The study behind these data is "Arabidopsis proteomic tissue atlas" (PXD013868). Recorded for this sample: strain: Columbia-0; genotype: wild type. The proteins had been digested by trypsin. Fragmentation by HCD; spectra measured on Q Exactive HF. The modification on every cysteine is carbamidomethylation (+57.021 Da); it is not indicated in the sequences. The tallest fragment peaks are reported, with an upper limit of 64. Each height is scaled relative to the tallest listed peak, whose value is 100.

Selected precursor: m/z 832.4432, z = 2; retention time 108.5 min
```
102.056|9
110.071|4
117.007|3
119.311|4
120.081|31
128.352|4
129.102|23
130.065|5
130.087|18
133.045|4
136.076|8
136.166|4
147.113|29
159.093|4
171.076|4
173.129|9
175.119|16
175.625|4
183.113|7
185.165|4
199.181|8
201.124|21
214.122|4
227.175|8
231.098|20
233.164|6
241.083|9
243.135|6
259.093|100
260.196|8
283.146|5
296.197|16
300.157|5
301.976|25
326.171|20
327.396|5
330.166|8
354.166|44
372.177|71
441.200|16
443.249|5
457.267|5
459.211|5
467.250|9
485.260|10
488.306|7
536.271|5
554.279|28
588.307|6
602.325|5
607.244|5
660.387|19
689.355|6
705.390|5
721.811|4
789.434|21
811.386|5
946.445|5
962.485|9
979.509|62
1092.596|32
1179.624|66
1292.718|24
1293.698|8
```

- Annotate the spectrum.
  147.11 y1 +K | 260.20 y2 +I | 488.31 y4 +DI | 660.39 y6 +TA | 789.43 y7 +E | 979.51 y8 +W(kyn) | 1092.60 y9 +I | 1179.62 y10 +S | 1292.72 y11 +L | 259.09 b2 +EE | 372.18 b3 +I | 485.26 b4 +L | 129.10 y1-H2O | 130.09 y1-NH3 | 962.49 y8-NH3 | 241.08 b2-H2O | 354.17 b3-H2O | 467.25 b4-H2O | 554.28 b5-H2O | 102.06 a1 | 231.10 a2 | 457.27 a4 | 173.13 internal-LS-CO | 183.11 internal-LS-H2O | 199.18 internal-IL-CO | 201.12 internal-LS | 227.18 internal-IL | 243.14 internal-EI | 300.16 internal-ADI | 443.25 internal-EILS | 159.09 imm(W)

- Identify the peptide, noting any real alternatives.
  EEILSIW(kyn)ETADIIK
Match confidence: 90%

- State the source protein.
  Probable fructokinase-6, chloroplastic (At1g66430, Q9C524), residues 242 to 255; the same sequence is also encoded elsewhere (other genes: 1).